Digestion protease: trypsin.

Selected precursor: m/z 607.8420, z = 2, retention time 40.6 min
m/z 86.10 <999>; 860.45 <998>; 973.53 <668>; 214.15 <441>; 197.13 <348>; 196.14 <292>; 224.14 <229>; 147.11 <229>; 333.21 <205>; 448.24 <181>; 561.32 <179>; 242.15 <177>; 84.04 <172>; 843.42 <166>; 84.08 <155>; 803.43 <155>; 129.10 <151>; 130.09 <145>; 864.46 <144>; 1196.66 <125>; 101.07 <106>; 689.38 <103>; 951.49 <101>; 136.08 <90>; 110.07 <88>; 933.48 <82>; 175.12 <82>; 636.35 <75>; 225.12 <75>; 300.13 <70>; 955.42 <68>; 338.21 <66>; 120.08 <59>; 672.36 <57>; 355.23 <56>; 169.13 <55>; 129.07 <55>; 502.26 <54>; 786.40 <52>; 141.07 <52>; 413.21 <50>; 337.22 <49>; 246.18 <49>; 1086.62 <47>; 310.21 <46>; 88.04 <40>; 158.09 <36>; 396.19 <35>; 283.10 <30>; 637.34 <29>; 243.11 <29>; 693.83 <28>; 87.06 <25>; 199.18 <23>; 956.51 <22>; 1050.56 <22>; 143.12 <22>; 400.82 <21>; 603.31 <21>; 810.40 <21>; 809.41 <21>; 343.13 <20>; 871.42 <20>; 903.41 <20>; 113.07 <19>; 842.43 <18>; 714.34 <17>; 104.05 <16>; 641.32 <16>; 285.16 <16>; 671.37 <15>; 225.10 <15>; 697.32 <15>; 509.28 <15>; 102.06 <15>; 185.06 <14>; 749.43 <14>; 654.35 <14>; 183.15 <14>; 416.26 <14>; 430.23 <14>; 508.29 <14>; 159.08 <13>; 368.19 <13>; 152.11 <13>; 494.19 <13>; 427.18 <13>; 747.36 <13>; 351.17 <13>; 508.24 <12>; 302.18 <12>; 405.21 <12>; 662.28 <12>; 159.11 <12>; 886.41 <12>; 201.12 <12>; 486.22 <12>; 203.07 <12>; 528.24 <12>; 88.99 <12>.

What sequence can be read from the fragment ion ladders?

The precursor has m/z 607.8420 and charge 2+, which gives a neutral mass of 1213.669 Da.

y series, read from the C-terminus, beginning at water plus a proton (19.018):
y1 147.11: +128.09 = K
y2 246.18: +99.07 = V
y3 333.21: +87.03 = S
y4 448.24: +115.03 = D
y5 561.32: +113.08 = L/I
y6 689.38: +128.06 = Q
y7 803.43: +114.05 = N
y8 860.45: +57.02 = G
y9 973.53: +113.08 = L/I
y10 1086.62: +113.09 = L/I
Between the last y ion and the whole peptide (MH+): 128.06 = Q

The b ladder begins at 1.007 (a proton) and is read from the N-terminus:
b2 242.15: +241.14 = perhaps L/I + Q (order unknown)
b3 355.23: +113.08 = L/I

matched_peptide = QLIGNQLDSVK; calculated_mass = 1213.667 Da. Telling L from I takes more than these masses.

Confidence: near certain
Fragment annotation: y1 +K = 147.11, y2 +V = 246.18, y3 +S = 333.21, y4 +D = 448.24, y5 +L = 561.32, y6 +Q = 689.38, y7 +N = 803.43, y8 +G = 860.45, y9 +I = 973.53, y10 +L = 1086.62, b2 +QL = 242.15, b3 +I = 355.23, y1-H2O = 129.10, y1-NH3 = 130.09, y4-H2O = 430.23, y6-H2O = 671.37, y6-NH3 = 672.36, y7-NH3 = 786.40, y8-H2O = 842.43, y8-NH3 = 843.42, y9-NH3 = 956.51, b2-H2O = 224.14, b2-NH3 = 225.12, b3-H2O = 337.22, b3-NH3 = 338.21, b5-H2O = 508.29, b5-NH3 = 509.28, b6-H2O = 636.35, b7-H2O = 749.43, b8-H2O = 864.46, b9-H2O = 951.49, b10-H2O = 1050.56, a1 = 101.07, a2 = 214.15, DS-H2O internal = 185.06, DS internal = 203.07, NQ internal = 243.11, IGN internal = 285.16, GNQ internal = 300.13, IGNQ internal = 413.21, Imm-Q-NH3 = 84.04, Imm-K-NH3 = 84.08, Imm-L/I = 86.10, Imm-N = 87.06, Imm-D = 88.04